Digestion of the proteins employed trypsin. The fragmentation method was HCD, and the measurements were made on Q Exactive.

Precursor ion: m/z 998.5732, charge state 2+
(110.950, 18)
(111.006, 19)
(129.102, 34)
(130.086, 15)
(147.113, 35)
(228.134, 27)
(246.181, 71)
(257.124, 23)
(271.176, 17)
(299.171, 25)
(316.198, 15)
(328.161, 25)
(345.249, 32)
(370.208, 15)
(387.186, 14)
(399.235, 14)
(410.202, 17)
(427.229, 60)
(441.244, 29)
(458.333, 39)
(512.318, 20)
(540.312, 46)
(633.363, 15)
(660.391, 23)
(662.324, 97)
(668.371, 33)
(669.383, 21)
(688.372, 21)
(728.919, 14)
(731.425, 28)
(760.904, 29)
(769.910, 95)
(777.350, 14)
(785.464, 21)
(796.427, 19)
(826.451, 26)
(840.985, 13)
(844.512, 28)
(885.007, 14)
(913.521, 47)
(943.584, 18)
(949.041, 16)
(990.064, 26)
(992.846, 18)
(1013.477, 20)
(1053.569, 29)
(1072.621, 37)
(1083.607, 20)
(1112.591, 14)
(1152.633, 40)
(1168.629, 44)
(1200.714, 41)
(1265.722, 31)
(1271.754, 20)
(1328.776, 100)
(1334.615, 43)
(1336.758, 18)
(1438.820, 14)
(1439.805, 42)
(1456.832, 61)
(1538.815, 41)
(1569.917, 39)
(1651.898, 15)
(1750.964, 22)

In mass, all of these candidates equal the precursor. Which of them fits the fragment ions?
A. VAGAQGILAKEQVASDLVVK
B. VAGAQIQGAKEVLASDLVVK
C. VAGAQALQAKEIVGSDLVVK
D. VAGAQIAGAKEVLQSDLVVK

B

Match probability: 99%
Fragment annotation:
129.102,y1-H2O
130.086,y1-NH3
147.113,y1
228.134,b3
246.181,y2
257.124,internal GAQ
271.176,a4
299.171,b4
328.161,internal AGAQ
345.249,y3
370.208,internal QIQ
387.186,internal LASD
399.235,a5
410.202,b5-NH3
427.229,b5
441.244,internal AQIQ
458.333,y4
512.318,a6
540.312,b6
633.363,b13 2+
660.391,y6
668.371,b7
728.919,y14 2+
731.425,y7
760.904,b16-H2O 2+
769.910,b16 2+
785.464,y15 2+
796.427,b9
826.451,b17 2+
840.985,y16-NH3 2+
844.512,y8
885.007,y17 2+
913.521,y18 2+
943.584,y9
949.041,y19 2+
990.064,prec-NH3 2+
1053.569,b11
1072.621,y10
1152.633,b12
1200.714,y11
1265.722,b13
1271.754,y12
1328.776,y13
1336.758,b14
1438.820,y14-H2O
1439.805,y14-NH3
1456.832,y14
1538.815,b16
1569.917,y15
1651.898,b17
1750.964,b18